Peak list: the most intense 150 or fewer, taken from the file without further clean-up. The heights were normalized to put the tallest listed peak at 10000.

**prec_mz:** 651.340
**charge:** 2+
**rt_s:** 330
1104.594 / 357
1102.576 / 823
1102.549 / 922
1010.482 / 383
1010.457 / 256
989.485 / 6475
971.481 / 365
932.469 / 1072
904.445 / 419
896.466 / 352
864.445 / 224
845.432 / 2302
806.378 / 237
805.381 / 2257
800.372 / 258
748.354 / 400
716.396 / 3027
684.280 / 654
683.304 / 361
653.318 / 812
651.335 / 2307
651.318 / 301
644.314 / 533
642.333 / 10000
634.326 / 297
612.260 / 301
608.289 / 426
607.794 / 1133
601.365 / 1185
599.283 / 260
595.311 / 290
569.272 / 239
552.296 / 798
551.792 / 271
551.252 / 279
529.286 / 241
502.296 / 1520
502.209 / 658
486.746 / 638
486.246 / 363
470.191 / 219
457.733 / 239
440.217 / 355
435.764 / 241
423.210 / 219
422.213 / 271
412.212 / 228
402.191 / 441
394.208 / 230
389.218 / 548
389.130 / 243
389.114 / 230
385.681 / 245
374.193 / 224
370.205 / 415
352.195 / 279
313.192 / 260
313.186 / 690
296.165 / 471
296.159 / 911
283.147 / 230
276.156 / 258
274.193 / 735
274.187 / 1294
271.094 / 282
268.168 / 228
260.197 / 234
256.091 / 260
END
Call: QAIGSEDVIDVR - 99%
Chemical formula: C54H92N16O21
Calculated monoisotopic mass: 1300.6623 Da
Explained intensity: 67%
Precursor neutral mass: 1300.665 Da
Assignments:
| m/z | ion |
|---|---|
| 274.187 | y2 |
| 389.218 | y3 |
| 502.296 | y4 |
| 601.365 | y5 |
| 716.396 | y6 |
| 845.432 | y7 |
| 932.469 | y8 |
| 989.485 | y9 |
| 1102.576 | y10 |
| 551.792 | y10++ |
| 313.186 | b3 |
| 370.205 | b4 |
| 800.372 | b8 |
| 457.733 | y8-H2O++ |
| 971.481 | y9-H2O |
| 486.246 | y9-H2O++ |
| 296.159 | b3-NH3 |
| 352.195 | b4-H2O |
| 440.217 | b5-NH3 |
| 683.304 | b7-H2O |
| 684.280 | b7-NH3 |
| 1010.482 | b10-H2O |
| 642.333 | precursor-H2O++ |
| 651.335 | precursor++ |
| 389.130 | internal GSED |

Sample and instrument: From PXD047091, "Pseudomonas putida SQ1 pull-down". Biological source: Pseudomonas putida. Lysates labelled with 10 µM ABP3 or DMSO (37 °C, 2 h), reduced/alkylated, precipitated, streptavidin pull-down, on-bead trypsin digest; EvoSep One 100SPD, 8 cm column, DDA on Bruker timsTOF HT. Recorded for this sample: strain: SQ1; material: cell lysate; medium: sulfoquinovose; extract: streptavidin pull-down, on-bead digest. Enzymatic digestion was performed using trypsin. Spectrometer: Bruker Daltonics timsTOF series.